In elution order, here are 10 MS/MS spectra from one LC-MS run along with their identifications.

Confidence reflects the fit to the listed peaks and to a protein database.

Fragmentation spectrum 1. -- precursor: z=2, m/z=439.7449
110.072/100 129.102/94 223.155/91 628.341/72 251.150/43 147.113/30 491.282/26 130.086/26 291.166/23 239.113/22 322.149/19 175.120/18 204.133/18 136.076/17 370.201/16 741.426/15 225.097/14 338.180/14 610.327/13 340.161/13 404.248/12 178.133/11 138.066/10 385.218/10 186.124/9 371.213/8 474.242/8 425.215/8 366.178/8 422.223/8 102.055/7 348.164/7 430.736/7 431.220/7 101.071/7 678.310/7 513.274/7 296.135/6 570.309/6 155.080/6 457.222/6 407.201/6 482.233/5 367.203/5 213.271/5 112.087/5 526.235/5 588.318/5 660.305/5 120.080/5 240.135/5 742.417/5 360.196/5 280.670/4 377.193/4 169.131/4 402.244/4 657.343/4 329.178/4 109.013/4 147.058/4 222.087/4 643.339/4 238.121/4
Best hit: HIHSLSGK
Chance of being right: 99%
Modified residues: none; Formula: C38H63N13O11; Theoretical neutral mass: 877.4770 Da; From protein: Endoplasmic reticulum mannosyl-oligosaccharide 1,2-alpha-mannosidase (Man1b1, A2AJ15); Protein positions: 386-393
Fragment assignments:
mz,ion
110.072,imm. H
129.102,y1-H2O+
130.086,y1-NH3+
147.113,y1+
186.124,y2-H2O+
204.133,y2+
223.155,a2+
225.097,internal HS
238.121,b4++
251.150,b2+
291.166,y3+
329.178,b6-H2O++
338.180,b6++
370.201,b3-H2O+
371.213,y7++
404.248,y4+
425.215,internal HSLS
430.736,parent-H2O++
457.222,b4-H2O+
491.282,y5+
570.309,b5-H2O+
588.318,b5+
610.327,y6-H2O+
628.341,y6+
657.343,b6-H2O+
741.426,y7+

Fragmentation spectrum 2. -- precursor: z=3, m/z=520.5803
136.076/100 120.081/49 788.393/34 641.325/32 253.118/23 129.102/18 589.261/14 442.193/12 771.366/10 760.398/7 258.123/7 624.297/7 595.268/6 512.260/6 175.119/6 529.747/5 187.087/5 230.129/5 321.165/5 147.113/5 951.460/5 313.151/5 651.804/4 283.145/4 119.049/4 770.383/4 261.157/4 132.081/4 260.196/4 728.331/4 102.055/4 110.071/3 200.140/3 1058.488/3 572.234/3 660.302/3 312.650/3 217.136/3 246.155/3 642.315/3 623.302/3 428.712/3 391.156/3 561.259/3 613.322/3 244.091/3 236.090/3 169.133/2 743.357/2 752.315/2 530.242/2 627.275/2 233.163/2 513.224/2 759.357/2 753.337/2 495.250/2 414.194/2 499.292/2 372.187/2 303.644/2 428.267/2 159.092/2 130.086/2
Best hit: AWLMSDKTDHEAR
Chance of being right: 90%
Modified residues: none; Formula: C66H102N20O22S; Theoretical neutral mass: 1558.7198 Da; From protein: Mannosyl-oligosaccharide 1,2-alpha-mannosidase IB (Man1a2, P39098); Protein positions: 408-420
Fragment assignments:
mz,ion
102.055,imm. E
110.071,imm. H
159.092,imm. W
175.119,y1+
230.129,a2+
246.155,y2+
258.123,b2+
428.712,y7++
512.260,y4+
529.747,y9++
595.268,y10++
627.275,y5+
651.804,y11++
728.331,y6+
1058.488,y9+

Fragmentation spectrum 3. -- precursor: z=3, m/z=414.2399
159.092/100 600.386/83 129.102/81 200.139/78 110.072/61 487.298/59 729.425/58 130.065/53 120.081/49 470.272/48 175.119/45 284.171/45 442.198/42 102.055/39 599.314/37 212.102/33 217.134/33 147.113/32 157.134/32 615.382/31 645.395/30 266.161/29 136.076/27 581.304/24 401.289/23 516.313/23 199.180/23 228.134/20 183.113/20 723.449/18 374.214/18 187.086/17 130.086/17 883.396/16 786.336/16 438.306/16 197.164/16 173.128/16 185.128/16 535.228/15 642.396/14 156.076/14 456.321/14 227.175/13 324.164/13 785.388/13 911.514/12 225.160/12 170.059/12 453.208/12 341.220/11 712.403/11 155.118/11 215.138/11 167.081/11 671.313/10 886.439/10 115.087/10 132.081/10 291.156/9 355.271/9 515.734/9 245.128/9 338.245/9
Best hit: KLLTWESVHK
Chance of being right: 99%
Modified residues: none; Formula: C58H93N15O15; Theoretical neutral mass: 1239.6976 Da; From protein: Transient receptor potential cation channel subfamily M member 4 (Trpm4, Q7TN37); Protein positions: 1119-1128
Fragment assignments:
mz,ion
102.055,imm. E
110.072,imm. H
129.102,y1-H2O+
130.086,y1-NH3+
147.113,y1+
159.092,imm. W
225.160,b2-NH3+
266.161,y2-H2O+
284.171,y2+
291.156,y5-H2O++
324.164,internal SVH
338.245,b3-NH3+
355.271,b3+
438.306,b4-H2O+
453.208,internal ESVH
456.321,b4+
470.272,y4+
581.304,y5-H2O+
599.314,y5+
642.396,b5+
785.388,y6+
886.439,y7+

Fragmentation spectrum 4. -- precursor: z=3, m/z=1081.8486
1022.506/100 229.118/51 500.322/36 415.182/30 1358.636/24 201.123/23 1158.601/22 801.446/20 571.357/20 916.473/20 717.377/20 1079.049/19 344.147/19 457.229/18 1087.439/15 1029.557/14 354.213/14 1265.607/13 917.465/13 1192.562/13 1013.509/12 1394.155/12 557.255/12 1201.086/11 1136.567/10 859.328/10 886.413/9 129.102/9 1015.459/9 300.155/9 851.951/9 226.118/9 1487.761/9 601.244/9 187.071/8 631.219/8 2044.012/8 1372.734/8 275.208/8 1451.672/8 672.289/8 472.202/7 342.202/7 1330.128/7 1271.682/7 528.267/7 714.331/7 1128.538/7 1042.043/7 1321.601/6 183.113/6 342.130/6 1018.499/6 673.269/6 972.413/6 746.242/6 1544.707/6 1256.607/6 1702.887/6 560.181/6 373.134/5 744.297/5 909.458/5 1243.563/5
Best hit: IDLDAGEEEDIPEDSKDTIEIDTEAPQKK
Chance of being right: 99%
Modified residues: none; Formula: C136H219N33O58; Theoretical neutral mass: 3242.5202 Da; From protein: Sodium/glucose cotransporter 1 (Slc5a1, Q8C3K6); Protein positions: 571-599
Fragment assignments:
mz,ion
129.102,y1-H2O+
187.071,internal DA
201.123,a2+
226.118,internal PQ
229.118,b2+
275.208,y2+
300.155,internal LDA
342.130,internal PED
342.202,b3+
344.147,internal DLD
354.213,internal PQK
373.134,internal DAGE
415.182,internal DLDA
457.229,b4+
500.322,y4+
528.267,b5+
557.255,internal PEDSK
571.357,y5+
714.331,b7+
801.446,y7+
851.951,y15++
909.458,y16++
916.473,y8+
972.413,b9+
1013.509,y18-H2O++
1022.506,y18++
1029.557,y9+
1079.049,y19++
1087.439,b10+
1136.567,y20++
1158.601,y10+
1192.562,y21-NH3++
1201.086,y21++
1256.607,y22-H2O++
1265.607,y22++
1271.682,y11+
1330.128,y23++
1358.636,y24++
1372.734,y12+
1394.155,y25++
1451.672,y26++
1487.761,y13+
1702.887,y15+
2044.012,y18+

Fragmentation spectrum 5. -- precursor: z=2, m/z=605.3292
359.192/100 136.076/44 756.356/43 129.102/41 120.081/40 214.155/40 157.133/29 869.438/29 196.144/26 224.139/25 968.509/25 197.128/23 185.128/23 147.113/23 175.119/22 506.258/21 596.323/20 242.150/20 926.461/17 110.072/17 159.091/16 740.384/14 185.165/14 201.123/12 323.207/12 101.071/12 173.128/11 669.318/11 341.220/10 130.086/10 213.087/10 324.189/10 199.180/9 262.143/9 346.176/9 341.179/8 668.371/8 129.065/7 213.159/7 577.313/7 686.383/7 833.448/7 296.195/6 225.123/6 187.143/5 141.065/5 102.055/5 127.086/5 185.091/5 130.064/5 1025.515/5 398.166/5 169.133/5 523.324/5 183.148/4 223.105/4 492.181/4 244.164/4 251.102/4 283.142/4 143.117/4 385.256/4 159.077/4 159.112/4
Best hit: QLVISYFPDK
Chance of being right: 99%
Modified residues: none; Formula: C58H88N12O16; Theoretical neutral mass: 1208.6441 Da; From protein: Transmembrane protein 41A (Tmem41a, Q9D8U2); Protein positions: 129-138
Fragment assignments:
mz,ion
101.071,a1+
120.081,imm. F
129.102,y1-H2O+
130.086,y1-NH3+
136.076,imm. Y
147.113,y1+
173.128,internal IS-CO
185.091,internal PD-CO
185.165,internal LV-CO
201.123,internal IS
213.087,internal PD
213.159,internal LV
214.155,a2+
223.105,internal SY-CO
224.139,b2-H2O+
225.123,b2-NH3+
242.150,b2+
251.102,internal SY
262.143,y2+
323.207,b3-H2O+
324.189,b3-NH3+
341.179,y3-H2O+
341.220,b3+
359.192,y3+
506.258,y4+
523.324,b5-H2O+
596.323,parent-H2O++
669.318,y5+
686.383,b6-H2O+
756.356,y6+
833.448,b7-H2O+
869.438,y7+
968.509,y8+

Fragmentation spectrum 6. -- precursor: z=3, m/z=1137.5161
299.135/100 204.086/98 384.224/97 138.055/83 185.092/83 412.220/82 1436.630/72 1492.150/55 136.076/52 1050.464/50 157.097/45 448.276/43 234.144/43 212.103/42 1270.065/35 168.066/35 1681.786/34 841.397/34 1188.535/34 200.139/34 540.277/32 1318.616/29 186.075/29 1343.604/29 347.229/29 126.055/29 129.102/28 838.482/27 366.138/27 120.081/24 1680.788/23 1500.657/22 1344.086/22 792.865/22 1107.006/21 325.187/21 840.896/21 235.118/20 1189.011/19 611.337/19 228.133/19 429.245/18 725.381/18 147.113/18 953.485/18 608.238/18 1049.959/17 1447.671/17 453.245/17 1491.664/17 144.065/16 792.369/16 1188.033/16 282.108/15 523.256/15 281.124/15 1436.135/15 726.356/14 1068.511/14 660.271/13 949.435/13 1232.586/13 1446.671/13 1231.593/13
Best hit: SPNIQGEFYYISDDTPHQSYDDLNYTLSK
Chance of being right: 99%
Modified residues: none; Formula: C152H216N36O54; Theoretical neutral mass: 3409.5263 Da
Fragment assignments:
mz,ion
120.081,imm. F
129.102,y1-H2O+
136.076,imm. Y
147.113,y1+
157.097,a2+
185.092,b2+
200.139,internal NI-CO
212.103,internal PN
228.133,internal NI
234.144,y2+
235.118,internal PH
281.124,b3-H2O+
282.108,b3-NH3+
299.135,b3+
325.187,internal PNI
347.229,y3+
384.224,a4+
412.220,b4+
448.276,y4+
453.245,internal PNIQ
523.256,b5-NH3+
540.277,b5+
611.337,y5+
725.381,y6+
792.369,y13++
792.865,y13++ isotope
840.896,y14++
841.397,y14++ isotope
953.485,y8+
1049.959,y18++
1068.511,y9+
1188.033,y20++
1188.535,y20++ isotope
1231.593,y10+
1232.586,y10+ isotope
1318.616,y11+
1436.135,y24++
1446.671,y12+
1447.671,y12+ isotope
1491.664,y25-NH3++
1680.788,y14+
1681.786,y14+ isotope

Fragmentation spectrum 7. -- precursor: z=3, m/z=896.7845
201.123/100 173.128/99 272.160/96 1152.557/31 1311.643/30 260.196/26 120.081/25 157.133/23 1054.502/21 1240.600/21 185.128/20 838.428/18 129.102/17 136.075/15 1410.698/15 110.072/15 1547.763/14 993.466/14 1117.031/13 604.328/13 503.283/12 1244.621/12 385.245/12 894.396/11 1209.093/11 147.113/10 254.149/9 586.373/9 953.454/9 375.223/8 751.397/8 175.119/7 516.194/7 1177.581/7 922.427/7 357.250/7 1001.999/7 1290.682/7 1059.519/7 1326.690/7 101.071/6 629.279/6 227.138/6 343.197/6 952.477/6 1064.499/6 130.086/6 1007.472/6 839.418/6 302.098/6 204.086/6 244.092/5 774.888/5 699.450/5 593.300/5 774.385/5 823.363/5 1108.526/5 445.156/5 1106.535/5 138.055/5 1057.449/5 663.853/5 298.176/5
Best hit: SLALADDVDLQHVASVTDSFTGADLK
Chance of being right: 99%
Modified residues: none; Formula: C116H186N30O43; Theoretical neutral mass: 2687.3290 Da; From protein: Peroxisomal ATPase PEX1 (Pex1, Q5BL07); Protein positions: 1024-1049
Fragment assignments:
mz,ion
101.071,imm. Q
110.072,imm. H
120.081,imm. F
129.102,y1-H2O+
130.086,y1-NH3+
147.113,y1+
157.133,internal LA-CO
173.128,a2+
185.128,internal LA
201.123,b2+
244.092,internal GAD
254.149,b3-H2O+
260.196,y2+
272.160,b3+
302.098,internal ADD
357.250,a4+
375.223,y3+
385.245,b4+
445.156,internal DDVD
503.283,y5+
604.328,y6+
751.397,y7+
774.385,y15++
774.888,y15++ isotope
838.428,y8+
952.477,y18++
953.454,y9+
1001.999,y19++
1054.502,y10+
1059.519,y20++
1108.526,y21-NH3++
1117.031,y21++
1152.557,y22++
1209.093,y23++
1240.600,y12+
1244.621,y24++
1311.643,y13+
1410.698,y14+
1547.763,y15+

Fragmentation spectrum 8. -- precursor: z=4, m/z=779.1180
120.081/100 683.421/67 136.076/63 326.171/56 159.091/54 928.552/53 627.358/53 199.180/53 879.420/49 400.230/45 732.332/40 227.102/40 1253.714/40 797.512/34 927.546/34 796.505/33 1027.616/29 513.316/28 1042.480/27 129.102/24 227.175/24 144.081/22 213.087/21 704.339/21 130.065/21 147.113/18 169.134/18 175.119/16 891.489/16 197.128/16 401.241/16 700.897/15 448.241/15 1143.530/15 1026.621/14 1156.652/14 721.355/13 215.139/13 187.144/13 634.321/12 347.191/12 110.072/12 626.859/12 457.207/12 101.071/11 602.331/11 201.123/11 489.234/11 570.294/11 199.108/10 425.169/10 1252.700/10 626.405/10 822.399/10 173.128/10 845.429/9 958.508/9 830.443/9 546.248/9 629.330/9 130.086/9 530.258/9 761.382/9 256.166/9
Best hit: LLPDIYGWPVASDNWDQTYGTSWTAEK
Chance of being right: 90%
Modified residues: none; Formula: C144H201N33O45; Theoretical neutral mass: 3112.4454 Da; From protein: Neprilysin (Mme, Q61391); Protein positions: 160-186
Fragment assignments:
mz,ion
101.071,imm. Q
129.102,y1-H2O+
130.086,y1-NH3+
136.076,imm. Y
147.113,y1+
159.091,imm. W
199.180,a2+
227.175,b2+
326.171,internal LPD
347.191,y3+
448.241,y4+
489.234,internal PDIY
634.321,y5+
721.355,y6+
732.332,internal PDIYGW
822.399,y7+
879.420,y8+
958.508,b8+
1042.480,y9+
1143.530,y10+
Apparently also in the isolation window: VGFPEVMLGILPGAR (2+), giving y1+ 175.119, y4+ 400.230, y5+ 513.316, b5+ 530.258, b6+ 629.330, y7+ 683.421, y8+ 796.505, y9+ 927.546, y12+ 1252.700

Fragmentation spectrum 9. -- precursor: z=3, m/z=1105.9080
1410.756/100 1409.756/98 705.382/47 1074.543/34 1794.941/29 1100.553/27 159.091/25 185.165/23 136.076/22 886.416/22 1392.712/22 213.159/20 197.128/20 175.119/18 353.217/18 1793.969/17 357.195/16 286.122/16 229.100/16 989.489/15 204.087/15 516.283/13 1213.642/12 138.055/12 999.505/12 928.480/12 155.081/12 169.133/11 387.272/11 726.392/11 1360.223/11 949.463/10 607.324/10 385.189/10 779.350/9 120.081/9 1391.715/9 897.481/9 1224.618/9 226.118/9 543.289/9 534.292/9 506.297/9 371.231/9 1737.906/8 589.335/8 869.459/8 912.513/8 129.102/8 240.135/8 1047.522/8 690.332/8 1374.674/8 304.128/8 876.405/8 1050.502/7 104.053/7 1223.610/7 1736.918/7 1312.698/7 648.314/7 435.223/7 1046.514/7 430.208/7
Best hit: LVGTYPQGFLM[+15.9949]WIGPMVPVITLC[+57.0215]HSDIVR
Chance of being right: 99%
Modified residues: oxidation on M11 and carbamidomethylation on C23; Formula: C153H239N37O39S3; Theoretical neutral mass: 3314.7018 Da; From protein: Leukotriene-B4 omega-hydroxylase 3 (Cyp4f14, Q9EP75); Protein positions: 80-108
Fragment assignments:
mz,ion
104.053,imm. M
120.081,imm. F
136.076,imm. Y
155.081,internal GP
159.091,imm. W
169.133,internal VP-CO
175.119,y1+
185.165,a2+
197.128,internal VP
213.159,b2+
226.118,internal PQ
229.100,internal PM
286.122,internal GPM
353.217,b4-H2O+
357.195,internal WIG
371.231,b4+
385.189,internal GPMV
387.272,y3+
430.208,internal PQGF
506.297,a5+
516.283,b5-H2O+
534.292,b5+
543.289,internal PQGFL
589.335,y5+
607.324,y10++
690.332,internal PQGFLM[+15.9949]
705.382,y12++
726.392,y6+
886.416,y7+
897.481,y16++
999.505,y8+
1100.553,y9+
1213.642,y10+
1223.610,b11+
1224.618,b11+ isotope
1312.698,y11+
1391.715,y24++
1392.712,y12-NH3+
1409.756,y12+
1410.756,y12+ isotope
1736.918,y15+

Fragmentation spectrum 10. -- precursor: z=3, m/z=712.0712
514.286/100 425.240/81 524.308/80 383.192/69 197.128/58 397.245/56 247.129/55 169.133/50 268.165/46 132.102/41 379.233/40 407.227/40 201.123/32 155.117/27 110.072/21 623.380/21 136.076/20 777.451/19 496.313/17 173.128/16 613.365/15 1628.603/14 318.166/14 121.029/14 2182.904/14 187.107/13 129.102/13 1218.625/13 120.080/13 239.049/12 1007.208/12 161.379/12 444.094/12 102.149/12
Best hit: [-17.0265]-QLSIVVTALEGAAATLVPVADL
Chance of being right: 90%
Modified residues: cyclisation to pyroglutamate on the N-terminus; Formula: C97H164N22O31; Theoretical neutral mass: 2133.1933 Da; From protein: Aminopeptidase NAALADL1 (Naaladl1, Q7M758); Protein positions: 724-745
Fragment assignments:
mz,ion
132.102,y1+
173.128,internal LS-CO
197.128,a2+
201.123,internal LS
247.129,y2+
268.165,internal PVA
318.166,y3+
383.192,internal PVAD
397.245,a4+
407.227,b4-H2O+
425.240,b4+
496.313,a5+
514.286,y5+
524.308,b5+
623.380,b6+
777.451,b8-H2O+

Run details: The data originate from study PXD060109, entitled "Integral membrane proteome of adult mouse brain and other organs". Biological source: Mus musculus. Experimental condition: genotype: wild type; material: intestine; extract: integral membrane fraction (carbonate-extracted); time: adult. Cleavage enzyme: trypsin.